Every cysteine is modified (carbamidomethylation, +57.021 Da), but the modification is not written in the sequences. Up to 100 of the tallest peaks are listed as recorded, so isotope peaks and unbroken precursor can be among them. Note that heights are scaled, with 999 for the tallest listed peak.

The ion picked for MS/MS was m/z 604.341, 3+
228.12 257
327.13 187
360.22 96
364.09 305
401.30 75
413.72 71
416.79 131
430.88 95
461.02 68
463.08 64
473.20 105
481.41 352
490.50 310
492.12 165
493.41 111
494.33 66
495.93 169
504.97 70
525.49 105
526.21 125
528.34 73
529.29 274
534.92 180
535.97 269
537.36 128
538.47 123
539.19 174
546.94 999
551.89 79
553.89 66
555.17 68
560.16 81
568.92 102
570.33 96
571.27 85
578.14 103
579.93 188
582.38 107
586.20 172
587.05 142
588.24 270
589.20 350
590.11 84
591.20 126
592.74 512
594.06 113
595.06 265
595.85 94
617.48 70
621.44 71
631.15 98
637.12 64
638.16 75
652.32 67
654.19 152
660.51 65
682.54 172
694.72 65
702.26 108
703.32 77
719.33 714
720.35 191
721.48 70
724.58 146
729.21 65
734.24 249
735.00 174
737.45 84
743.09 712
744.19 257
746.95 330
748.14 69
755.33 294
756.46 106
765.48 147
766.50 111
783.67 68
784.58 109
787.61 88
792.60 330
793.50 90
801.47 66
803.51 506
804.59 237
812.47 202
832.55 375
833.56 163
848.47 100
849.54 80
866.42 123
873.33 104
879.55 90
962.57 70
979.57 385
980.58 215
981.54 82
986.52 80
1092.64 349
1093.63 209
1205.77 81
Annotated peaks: 546.94 = b10++, 719.33 = y6+, 743.09 = y13++, 979.57 = b9+, 832.55 = y7+, 481.41 = b9-H2O++, 589.20 = y5-NH3+, 1092.64 = b10+, 792.60 = y14++, 490.50 = b9++, 364.09 = y3+, 588.24 = y5-H2O+, 228.12 = b2+, 980.58 = b9+ 13C, 1093.63 = b10+ 13C, 720.35 = y6+ 13C, 327.13 = b3+, 492.12 = y4+, 833.56 = y7+ 13C, 765.48 = b7+, 724.58 = b13++, 416.79 = y7++, 537.36 = b5+, 866.42 = b8+, 702.26 = y6-NH3+, 473.20 = y8++, 848.47 = b8-H2O+, 360.22 = y6++, 590.11 = y5-NH3+ 13C, 737.45 = a7+, 1205.77 = b11+, 962.57 = b9-NH3+, 652.32 = b6+, 660.51 = b12++
Interpretation: LNVPIDLTLLLNQCGK
Certainty: very high
Modified residues: only the fixed ones; Intensity explained: 49%; Residues whose order the peaks leave open: L1-N2, P4-I5, C14-K16

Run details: Digestion was done with trypsin. Peptides were fragmented with CID. MS2 resolution: low (0.5 m/z tolerance).